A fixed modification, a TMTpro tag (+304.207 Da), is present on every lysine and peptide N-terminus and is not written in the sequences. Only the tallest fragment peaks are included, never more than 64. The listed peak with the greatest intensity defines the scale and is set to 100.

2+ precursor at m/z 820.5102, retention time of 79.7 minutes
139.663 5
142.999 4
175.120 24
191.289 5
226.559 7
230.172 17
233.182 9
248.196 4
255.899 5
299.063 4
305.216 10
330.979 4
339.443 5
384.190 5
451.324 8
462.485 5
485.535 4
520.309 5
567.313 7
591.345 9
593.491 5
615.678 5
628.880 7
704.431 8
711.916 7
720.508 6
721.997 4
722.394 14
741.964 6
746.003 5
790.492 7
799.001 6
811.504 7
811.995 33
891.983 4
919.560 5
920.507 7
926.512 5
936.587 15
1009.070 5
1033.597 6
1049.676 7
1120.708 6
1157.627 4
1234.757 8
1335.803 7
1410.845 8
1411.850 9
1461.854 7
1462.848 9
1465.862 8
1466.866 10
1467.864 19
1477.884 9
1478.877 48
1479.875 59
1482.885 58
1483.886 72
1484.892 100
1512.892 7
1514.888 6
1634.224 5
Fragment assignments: 175.12 = y(1) +R, 720.51 = y(3) +IK, 936.59 = y(5) +SE, 1049.68 = y(6) +I, 1120.71 = y(7) +A, 1234.76 = y(8) +N, 520.31 = b(2) +TN, 591.35 = b(3) +A, 704.43 = b(4) +I, 920.51 = b(6) +SE, 1033.60 = b(7) +I, 919.56 = y(5)-NH3, 811.50 = p-H2O++, 812.00 = p-NH3++, 305.22 = cleaved tag
Proposed peptides:
  TNAISEIKR	0.99
Formula: C59[13C]14H128N16[15N]4O21
Precursor error: +8.8 ppm
Explained intensity: 20%
From protein: Drebrin-like protein (Dbnl, Q62418)
Residues: 165-173
Taxon: Mus musculus
Order taken from the database: S5-E6

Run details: The sample originates from Mus musculus. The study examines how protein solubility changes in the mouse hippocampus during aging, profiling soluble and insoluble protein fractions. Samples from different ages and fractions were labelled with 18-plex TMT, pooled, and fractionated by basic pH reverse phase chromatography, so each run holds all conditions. Conditions of this sample: run type: fraction series; material: hippocampus; fraction: 6. Proteins were digested with trypsin. The mass spectrometer used was Orbitrap Exploris 480, with HCD as the fragmentation method.